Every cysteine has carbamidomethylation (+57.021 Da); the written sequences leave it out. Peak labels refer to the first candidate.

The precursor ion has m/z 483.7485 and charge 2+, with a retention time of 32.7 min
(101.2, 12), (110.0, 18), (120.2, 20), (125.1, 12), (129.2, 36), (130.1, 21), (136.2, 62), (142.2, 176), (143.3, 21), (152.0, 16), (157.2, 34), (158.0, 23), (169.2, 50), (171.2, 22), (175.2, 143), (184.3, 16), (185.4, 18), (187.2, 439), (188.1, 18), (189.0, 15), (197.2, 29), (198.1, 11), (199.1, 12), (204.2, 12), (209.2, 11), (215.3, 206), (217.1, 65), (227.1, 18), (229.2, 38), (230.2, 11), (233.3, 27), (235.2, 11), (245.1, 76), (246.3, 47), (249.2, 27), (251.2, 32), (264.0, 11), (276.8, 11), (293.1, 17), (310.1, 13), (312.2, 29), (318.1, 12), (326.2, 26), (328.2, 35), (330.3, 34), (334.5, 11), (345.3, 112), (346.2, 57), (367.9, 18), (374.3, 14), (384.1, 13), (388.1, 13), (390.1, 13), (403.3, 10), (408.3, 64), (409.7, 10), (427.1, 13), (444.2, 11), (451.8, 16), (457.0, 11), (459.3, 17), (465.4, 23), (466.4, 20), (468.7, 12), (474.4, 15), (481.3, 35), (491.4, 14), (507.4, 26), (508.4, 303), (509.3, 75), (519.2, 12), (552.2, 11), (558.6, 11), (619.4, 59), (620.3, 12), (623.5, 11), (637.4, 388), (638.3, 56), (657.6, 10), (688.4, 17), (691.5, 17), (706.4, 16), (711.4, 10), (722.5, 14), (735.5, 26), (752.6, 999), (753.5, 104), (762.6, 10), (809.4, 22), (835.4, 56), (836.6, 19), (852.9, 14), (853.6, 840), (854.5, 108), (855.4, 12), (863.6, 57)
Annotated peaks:
| m/z | ion |
|---|---|
| 175.2 | y1+ |
| 345.3 | y3+ |
| 508.4 | y4+ |
| 637.4 | y5+ |
| 752.6 | y6+ |
| 853.6 | y7+ |
| 215.3 | b2+ |
| 330.3 | b3+ |
| 157.2 | y1-H2O+ |
| 229.2 | y2-NH3+ |
| 619.4 | y5-H2O+ |
| 735.5 | y6-NH3+ |
| 835.4 | y7-H2O+ |
| 197.2 | b2-H2O+ |
| 312.2 | b3-H2O+ |
| 187.2 | a2+ |
| 136.2 | Y immonium |
| 509.3 | y4+ iso1 |
| 620.3 | y5-H2O+ iso1 |
| 638.3 | y5+ iso1 |
| 753.5 | y6+ iso1 |
| 836.6 | y7-H2O+ iso1 |
| 854.5 | y7+ iso1 |
Leading candidate: ITDEYVAR
Posterior probability: 0.99
Error: +0.7 ppm
Share of listed intensity explained: 72%
Organism: Deinococcus radiodurans
Residues whose order the peaks leave open: V6-A7

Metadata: For digestion, trypsin was used. Peptide fragmentation: HCD. The fragment scans are low resolution (about ±0.5 m/z).